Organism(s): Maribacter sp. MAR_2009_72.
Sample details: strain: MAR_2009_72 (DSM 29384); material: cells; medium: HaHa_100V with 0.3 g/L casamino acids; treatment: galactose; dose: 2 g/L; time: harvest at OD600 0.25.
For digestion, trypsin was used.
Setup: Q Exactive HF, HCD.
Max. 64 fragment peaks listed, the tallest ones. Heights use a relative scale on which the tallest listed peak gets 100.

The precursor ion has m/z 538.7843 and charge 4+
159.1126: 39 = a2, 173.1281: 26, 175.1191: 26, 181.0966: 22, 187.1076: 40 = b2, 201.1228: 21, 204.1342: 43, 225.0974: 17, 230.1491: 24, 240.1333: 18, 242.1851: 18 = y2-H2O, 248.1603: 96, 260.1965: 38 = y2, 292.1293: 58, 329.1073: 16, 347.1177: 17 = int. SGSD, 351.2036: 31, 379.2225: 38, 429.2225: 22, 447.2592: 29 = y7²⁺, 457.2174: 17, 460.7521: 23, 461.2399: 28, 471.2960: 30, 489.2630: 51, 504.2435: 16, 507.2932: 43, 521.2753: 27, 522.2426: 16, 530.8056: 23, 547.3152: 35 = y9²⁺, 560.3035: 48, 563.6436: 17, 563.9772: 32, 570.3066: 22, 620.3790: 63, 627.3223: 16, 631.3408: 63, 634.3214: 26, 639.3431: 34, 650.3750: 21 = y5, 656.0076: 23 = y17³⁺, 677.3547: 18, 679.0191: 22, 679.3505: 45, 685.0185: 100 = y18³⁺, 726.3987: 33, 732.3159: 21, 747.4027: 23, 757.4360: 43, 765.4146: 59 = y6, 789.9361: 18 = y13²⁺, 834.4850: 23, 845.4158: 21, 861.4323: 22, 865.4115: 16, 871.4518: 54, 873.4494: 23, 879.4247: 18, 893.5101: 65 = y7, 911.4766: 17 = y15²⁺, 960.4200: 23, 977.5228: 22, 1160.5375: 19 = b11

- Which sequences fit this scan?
  VSGSDQKELDTVKN[Deamidated]NYLIK 0.85 or VSGSDQKELDTVKNN[Deamidated]YLIK 0.10

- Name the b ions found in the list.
  b2 and b11.

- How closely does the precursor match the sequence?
  The error is +1.0 ppm relative to the theoretical m/z of 538.7838.